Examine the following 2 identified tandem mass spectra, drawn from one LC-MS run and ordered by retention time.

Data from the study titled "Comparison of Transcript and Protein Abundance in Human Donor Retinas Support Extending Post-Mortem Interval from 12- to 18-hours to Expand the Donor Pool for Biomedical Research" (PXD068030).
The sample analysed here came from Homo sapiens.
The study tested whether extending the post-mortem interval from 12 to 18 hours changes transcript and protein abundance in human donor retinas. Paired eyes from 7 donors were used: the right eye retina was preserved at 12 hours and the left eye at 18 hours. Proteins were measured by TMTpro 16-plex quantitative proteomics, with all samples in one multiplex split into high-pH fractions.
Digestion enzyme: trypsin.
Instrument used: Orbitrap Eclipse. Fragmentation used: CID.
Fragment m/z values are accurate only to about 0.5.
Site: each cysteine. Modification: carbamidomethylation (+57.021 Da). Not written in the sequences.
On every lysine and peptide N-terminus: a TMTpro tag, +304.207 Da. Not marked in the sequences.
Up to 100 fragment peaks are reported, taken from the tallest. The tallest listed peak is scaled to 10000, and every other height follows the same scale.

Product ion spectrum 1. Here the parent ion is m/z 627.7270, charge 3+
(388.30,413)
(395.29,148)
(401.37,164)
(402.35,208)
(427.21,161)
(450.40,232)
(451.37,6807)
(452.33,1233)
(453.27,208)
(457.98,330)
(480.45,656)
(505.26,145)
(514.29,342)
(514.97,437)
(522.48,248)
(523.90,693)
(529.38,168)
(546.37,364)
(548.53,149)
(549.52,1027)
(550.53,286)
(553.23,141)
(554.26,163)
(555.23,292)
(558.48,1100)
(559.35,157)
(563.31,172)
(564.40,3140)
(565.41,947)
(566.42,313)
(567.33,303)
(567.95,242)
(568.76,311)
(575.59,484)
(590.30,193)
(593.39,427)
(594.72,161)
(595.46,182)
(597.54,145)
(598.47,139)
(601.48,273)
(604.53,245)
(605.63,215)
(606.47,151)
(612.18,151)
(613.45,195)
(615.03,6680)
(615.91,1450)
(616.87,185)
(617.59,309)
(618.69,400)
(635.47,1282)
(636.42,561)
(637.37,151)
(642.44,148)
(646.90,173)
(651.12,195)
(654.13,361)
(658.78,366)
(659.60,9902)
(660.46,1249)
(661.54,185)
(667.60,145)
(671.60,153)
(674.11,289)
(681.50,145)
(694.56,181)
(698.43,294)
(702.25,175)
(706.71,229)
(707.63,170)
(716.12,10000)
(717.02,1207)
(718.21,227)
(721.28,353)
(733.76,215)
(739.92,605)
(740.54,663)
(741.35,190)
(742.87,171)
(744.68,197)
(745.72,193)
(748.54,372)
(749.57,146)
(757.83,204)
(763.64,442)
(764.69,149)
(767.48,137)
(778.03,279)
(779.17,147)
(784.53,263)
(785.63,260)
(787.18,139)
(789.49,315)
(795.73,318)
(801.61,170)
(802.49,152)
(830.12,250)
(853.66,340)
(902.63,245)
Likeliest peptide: ASAALALGSSLALK
Confidence: secure
Theoretical neutral mass: 1880.1592 Da
Explained intensity: 62%
Cleavage: one end was not made by the enzyme
Annotated peaks:
451.37  y1
564.40  y2
635.47  y3
748.54  y4
789.49  b6
902.63  b7
659.60  b12 2+
716.12  b13 2+
558.48  b10-H2O 2+
615.03  b11-H2O 2+
452.33  y1 13C
565.41  y2 13C
636.42  y3 13C
749.57  y4 13C

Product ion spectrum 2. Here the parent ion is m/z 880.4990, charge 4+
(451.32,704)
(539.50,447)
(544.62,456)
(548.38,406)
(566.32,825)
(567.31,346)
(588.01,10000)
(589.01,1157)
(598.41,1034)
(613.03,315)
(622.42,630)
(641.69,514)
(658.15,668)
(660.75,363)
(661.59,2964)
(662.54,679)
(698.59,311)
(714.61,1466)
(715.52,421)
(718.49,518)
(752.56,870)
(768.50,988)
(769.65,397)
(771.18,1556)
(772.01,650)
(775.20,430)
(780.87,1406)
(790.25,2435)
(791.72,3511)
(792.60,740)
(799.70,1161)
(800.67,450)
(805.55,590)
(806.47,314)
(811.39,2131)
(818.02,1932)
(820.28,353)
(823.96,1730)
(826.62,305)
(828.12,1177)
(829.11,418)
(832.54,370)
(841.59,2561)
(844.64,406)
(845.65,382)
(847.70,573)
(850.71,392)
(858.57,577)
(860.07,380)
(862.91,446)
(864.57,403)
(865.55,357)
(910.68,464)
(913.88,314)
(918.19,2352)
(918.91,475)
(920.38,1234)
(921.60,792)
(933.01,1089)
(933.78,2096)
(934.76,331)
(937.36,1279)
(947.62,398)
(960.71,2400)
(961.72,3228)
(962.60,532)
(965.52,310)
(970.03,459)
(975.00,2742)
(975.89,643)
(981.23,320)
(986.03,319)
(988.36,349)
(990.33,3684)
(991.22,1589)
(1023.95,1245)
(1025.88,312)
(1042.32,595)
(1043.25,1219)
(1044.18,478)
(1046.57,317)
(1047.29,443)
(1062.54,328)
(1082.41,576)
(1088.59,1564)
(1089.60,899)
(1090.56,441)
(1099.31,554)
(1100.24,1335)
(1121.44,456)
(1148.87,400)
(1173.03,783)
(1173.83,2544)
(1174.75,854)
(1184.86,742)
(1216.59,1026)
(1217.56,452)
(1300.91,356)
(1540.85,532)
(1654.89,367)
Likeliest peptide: TCPPCPAPELLGGPSVFLFPPKPK
Confidence: secure
Theoretical neutral mass: 3517.9651 Da
Explained intensity: 43%
Cleavage: one end was not made by the enzyme
Annotated peaks:
451.32  y1
588.01  y5 2+
661.59  y6 2+
791.72  y8 2+
933.01  y11 2+
961.72  y12 2+
990.33  y13 2+
1216.59  y17 2+
811.39  y17 3+
566.32  b2
920.38  b5
1088.59  b7
714.61  b10 2+
1540.85  b11
771.18  b11 2+
799.70  b12 2+
1654.89  b13
828.12  b13 2+
1043.25  b17 2+
960.71  b16-H2O 2+
567.31  b2 13C
1089.60  b7 13C